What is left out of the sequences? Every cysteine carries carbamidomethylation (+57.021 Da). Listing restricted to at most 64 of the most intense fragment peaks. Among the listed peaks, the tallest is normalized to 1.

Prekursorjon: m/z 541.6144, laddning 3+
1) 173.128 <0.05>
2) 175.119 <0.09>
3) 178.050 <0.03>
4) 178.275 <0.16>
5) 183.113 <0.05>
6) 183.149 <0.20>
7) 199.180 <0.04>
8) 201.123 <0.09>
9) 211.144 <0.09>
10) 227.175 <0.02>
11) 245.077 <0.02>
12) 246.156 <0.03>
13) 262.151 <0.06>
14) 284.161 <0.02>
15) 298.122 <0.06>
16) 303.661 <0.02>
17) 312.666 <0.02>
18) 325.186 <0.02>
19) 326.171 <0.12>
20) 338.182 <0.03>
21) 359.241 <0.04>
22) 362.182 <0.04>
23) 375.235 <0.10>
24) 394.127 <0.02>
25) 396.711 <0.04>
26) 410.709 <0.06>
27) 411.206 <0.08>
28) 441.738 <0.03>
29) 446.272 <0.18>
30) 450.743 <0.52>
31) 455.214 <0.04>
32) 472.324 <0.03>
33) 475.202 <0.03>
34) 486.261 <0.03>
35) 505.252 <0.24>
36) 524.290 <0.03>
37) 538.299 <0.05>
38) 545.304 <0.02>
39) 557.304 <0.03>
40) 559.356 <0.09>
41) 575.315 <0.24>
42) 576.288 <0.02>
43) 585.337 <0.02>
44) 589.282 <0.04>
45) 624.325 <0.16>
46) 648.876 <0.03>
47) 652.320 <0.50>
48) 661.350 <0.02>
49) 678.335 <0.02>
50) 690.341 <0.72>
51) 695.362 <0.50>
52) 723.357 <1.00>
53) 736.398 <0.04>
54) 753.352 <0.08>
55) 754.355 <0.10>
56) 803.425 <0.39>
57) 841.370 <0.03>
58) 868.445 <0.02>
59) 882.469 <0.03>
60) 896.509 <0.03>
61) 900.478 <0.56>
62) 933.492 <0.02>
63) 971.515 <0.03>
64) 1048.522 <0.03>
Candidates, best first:
1) RFGSGFAPLDEALSR (very high, 99%)
Chemical formula: C72H111N21O22 | Error: +0.1 ppm | Intensity explained: 83% | Bonds covered: 10 of 14 | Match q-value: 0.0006 | Taxon: Saccharomyces cerevisiae | Observed mass: 1621.821 Da | Residues the ladder does not order: R1-G5
Peak annotations: 173.13 is int LS-CO, 175.12 is y1, 183.11 is int LS-H2O, 183.15 is int PL-CO, 201.12 is int LS, 211.14 is int PL, 245.08 is int DE, 262.15 is y2, 326.17 is int PLD, 362.18 is b7(2+), 375.24 is y3, 410.71 is b8(2+), 441.74 is y8-H2O(2+), 446.27 is y4, 450.74 is y8(2+), 455.21 is int PLDE, 486.26 is y9(2+), 505.25 is b5, 557.30 is y5-H2O, 575.32 is y5, 589.28 is b11(2+), 624.33 is a6, 652.32 is b6, 690.34 is y6, 695.36 is a7, 723.36 is b7, 803.43 is y7, 882.47 is y8-H2O, 900.48 is y8, 933.49 is b9, 971.52 is y9, 1048.52 is b10

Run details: Sample source (organism): Saccharomyces cerevisiae. The digestion used trypsin. Instrument for these spectra: Orbitrap Fusion Lumos.